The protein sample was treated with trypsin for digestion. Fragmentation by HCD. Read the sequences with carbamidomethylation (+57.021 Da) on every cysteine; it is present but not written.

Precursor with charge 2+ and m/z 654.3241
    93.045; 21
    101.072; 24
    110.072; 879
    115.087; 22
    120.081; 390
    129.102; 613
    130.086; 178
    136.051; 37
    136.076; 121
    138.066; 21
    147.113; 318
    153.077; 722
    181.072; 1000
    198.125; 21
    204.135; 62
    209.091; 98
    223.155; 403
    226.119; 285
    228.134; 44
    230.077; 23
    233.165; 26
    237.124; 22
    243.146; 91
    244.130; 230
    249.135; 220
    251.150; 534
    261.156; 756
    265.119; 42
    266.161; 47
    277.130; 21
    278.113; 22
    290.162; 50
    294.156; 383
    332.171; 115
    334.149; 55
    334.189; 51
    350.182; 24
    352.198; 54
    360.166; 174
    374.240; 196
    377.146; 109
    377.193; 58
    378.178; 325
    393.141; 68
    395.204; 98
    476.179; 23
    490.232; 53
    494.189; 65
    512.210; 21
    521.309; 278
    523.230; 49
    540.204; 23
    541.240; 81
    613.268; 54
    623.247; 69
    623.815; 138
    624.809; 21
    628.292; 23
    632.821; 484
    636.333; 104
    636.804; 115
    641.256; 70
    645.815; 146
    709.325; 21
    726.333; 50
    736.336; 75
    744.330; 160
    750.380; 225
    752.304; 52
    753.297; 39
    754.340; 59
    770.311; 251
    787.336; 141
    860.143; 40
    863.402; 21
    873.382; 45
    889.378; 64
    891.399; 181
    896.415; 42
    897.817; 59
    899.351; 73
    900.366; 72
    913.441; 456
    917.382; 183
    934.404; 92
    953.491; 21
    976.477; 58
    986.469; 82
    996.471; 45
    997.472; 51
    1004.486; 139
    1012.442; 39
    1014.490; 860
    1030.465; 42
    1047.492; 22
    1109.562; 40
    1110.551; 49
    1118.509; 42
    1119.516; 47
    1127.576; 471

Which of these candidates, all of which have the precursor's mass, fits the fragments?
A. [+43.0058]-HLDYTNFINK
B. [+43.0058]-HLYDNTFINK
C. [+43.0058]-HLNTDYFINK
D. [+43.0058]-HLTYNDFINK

Answer: D ([+43.0058]-HLTYNDFINK). Tally of matched b and y ions: 11 for A, 11 for B, 11 for C and 15 for D.

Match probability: 0.99
Fragment assignments: [(110.072, "imm(H)"), (120.081, "imm(F)"), (129.102, "y1-H2O"), (130.086, "y1-NH3"), (136.076, "imm(Y)"), (147.113, "y1"), (153.077, "a1"), (181.072, "b1"), (228.134, "int IN"), (230.077, "int ND"), (237.124, "int TY-CO"), (243.146, "y2-H2O"), (244.130, "y2-NH3"), (261.156, "y2"), (265.119, "int TY"), (266.161, "a2"), (278.113, "int YN"), (294.156, "b2"), (374.240, "y3"), (377.146, "int NDF"), (377.193, "b3-H2O"), (393.141, "int YND"), (395.204, "b3"), (490.232, "int NDFI"), (494.189, "int TYND"), (521.309, "y4"), (636.333, "y5"), (645.815, "p-NH3 2+"), (750.380, "y6"), (770.311, "b6-NH3"), (787.336, "b6"), (896.415, "y7-NH3"), (913.441, "y7"), (917.382, "b7-NH3"), (934.404, "b7"), (996.471, "y8-H2O"), (997.472, "y8-NH3"), (1014.490, "y8"), (1030.465, "b8-NH3"), (1047.492, "b8"), (1109.562, "y9-H2O"), (1110.551, "y9-NH3"), (1127.576, "y9")]